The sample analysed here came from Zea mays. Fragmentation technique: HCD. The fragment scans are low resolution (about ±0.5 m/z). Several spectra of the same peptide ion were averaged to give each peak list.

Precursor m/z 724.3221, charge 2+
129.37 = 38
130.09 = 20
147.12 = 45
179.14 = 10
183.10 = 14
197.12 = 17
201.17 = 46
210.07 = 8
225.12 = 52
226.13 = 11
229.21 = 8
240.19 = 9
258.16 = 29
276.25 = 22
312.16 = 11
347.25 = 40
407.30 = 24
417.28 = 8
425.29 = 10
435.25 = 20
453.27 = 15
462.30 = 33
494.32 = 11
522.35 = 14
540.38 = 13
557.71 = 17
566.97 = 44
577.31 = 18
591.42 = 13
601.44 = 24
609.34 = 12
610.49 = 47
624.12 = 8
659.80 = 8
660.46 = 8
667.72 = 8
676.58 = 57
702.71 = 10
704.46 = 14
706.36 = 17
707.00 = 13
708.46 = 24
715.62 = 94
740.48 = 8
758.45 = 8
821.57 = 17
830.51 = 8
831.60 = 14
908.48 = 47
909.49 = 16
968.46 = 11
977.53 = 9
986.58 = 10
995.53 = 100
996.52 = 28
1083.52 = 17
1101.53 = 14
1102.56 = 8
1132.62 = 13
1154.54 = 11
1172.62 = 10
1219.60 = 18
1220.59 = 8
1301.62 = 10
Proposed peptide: EVSHSSLMDDAEK
How sure: 99%
Bond coverage: 12 of 12
Protein match: FACT complex subunit SPT16 (SPT16, Q8H6B1)
Location: 223-235
Protein's organism: Zea mays
Order not shown by the fragments: none
Labelled peaks: y1 = 147.12, y2 = 276.25, y3 = 347.25, y4 = 462.30, y5 = 577.31, y6 = 708.46, y7 = 821.57, y8 = 908.48, y9 = 995.53, y10 = 1132.62, y10²⁺ = 566.97, y11 = 1219.60, y11²⁺ = 610.49, y12²⁺ = 659.80, b2 = 229.21, b4 = 453.27, b5 = 540.38, b7 = 740.48, b9 = 986.58, b10 = 1101.53, b11 = 1172.62, b12 = 1301.62, y2-H2O = 258.16, y9-H2O = 977.53, y11-H2O²⁺ = 601.44, b4-H2O = 435.25, b5-H2O = 522.35, b6-H2O = 609.34, b9-H2O = 968.46, b10-H2O = 1083.52, b11-H2O = 1154.54, a2 = 201.17, a4 = 425.29, p-H2O²⁺ = 715.62, y8 isotope = 909.49, y9 isotope = 996.52, b10 isotope = 1102.56, y11 isotope = 1220.59